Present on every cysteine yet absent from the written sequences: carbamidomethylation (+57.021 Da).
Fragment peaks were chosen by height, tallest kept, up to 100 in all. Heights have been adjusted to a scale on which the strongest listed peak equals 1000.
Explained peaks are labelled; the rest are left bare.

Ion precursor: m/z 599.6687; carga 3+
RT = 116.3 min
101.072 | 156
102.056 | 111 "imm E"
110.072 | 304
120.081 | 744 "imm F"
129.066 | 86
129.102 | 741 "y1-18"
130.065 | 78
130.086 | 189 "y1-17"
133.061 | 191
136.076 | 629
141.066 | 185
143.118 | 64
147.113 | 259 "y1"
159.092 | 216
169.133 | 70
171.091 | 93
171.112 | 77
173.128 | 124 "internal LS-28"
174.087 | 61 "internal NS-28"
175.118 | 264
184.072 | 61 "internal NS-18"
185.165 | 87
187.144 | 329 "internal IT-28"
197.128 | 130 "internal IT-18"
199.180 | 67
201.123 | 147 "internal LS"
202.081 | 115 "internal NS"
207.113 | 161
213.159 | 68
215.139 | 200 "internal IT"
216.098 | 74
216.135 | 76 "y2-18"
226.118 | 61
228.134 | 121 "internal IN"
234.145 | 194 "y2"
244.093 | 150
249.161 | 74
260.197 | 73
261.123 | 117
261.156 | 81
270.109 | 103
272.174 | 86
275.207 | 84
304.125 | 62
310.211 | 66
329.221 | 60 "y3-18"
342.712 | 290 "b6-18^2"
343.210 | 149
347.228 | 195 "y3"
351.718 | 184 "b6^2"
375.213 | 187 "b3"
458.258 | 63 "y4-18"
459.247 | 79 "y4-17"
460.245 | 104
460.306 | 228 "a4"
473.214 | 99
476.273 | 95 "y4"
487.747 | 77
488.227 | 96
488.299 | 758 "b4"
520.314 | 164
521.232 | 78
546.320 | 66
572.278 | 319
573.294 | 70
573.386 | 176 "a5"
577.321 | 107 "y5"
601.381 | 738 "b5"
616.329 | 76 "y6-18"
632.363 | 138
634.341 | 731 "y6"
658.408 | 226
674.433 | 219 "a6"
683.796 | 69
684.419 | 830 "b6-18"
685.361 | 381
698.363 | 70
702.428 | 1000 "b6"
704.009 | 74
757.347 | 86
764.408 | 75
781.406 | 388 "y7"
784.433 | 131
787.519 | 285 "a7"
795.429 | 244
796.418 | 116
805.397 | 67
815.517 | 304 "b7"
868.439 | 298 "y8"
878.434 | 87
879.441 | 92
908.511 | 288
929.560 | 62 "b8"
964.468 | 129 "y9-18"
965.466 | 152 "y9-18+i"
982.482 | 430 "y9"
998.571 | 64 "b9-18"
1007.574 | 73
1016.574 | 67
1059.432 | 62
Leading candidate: RAFIITINSFGTELSK
Est. probability: 0.99
PTMs: none
Elemental formula: C82H133N21O24
Taxon: Mus musculus
Neutral mass: 1795.984 Da
Order taken from the database: R1-F3

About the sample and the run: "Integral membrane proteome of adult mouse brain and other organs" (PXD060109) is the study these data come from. The origin of the sample is Mus musculus. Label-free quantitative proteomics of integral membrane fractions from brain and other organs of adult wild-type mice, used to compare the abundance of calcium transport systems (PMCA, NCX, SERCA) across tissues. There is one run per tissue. The sample: genotype: wild type; material: forebrain; extract: integral membrane fraction (carbonate-extracted); time: adult. The digestion used trypsin.